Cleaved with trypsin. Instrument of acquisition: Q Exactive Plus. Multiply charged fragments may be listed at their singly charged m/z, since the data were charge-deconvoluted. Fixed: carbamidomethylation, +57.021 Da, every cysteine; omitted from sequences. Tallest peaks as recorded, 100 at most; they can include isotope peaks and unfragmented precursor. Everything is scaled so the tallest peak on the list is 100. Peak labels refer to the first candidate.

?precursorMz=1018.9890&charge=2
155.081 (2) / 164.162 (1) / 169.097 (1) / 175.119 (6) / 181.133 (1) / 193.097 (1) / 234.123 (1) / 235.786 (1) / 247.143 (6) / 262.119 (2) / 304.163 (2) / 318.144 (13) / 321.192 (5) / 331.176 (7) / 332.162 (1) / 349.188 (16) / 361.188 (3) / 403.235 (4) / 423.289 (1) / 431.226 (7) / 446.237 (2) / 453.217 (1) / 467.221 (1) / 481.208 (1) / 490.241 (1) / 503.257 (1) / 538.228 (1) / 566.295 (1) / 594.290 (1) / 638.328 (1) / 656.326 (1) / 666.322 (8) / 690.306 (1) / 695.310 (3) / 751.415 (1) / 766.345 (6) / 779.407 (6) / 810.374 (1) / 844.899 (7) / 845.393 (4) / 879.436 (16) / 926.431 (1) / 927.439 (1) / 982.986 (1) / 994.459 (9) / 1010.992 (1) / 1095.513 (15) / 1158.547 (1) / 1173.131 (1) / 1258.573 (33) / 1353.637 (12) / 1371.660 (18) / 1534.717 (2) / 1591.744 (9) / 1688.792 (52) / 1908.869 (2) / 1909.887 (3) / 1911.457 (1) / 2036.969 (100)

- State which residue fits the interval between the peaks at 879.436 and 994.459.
  Gap: 115.023 | Match: aspartate (D) | Residue mass: 115.027

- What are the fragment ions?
  175.119 y1 +R, 304.163 y2 +E, 467.221 y3 +Y, 695.310 y5 +NN, 766.345 y6 +A, 879.436 y7 +L, 994.459 y8 +D, 1095.513 y9 +T, 1258.573 y10 +Y, 1371.660 y11 +L, 1534.717 y12 +Y, 1591.744 y13 +G, 1688.792 y14 +P, 844.899 y14++, 926.431 y15++ +Y, 1908.869 y16 +G, 349.188 b3 +KGY, 446.237 b4 +P, 503.257 b5 +G, 666.322 b6 +Y, 779.407 b7 +L, 1158.547 b10 +YTD, 1353.637 y11-H2O, 169.097 b2-NH3, 331.176 b3-H2O, 332.162 b3-NH3, 321.192 a3, 638.328 a6, 751.415 a7, 2036.969 precursor, 155.081 internal PG, 318.144 internal GYP, 431.226 internal PGYL, 481.208 internal YPGY, 594.290 internal PGYLY, 845.393 y14++ iso1, 1909.887 y16 iso1

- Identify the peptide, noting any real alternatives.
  {"KGYPGYLYTDLANNYER": "99%"}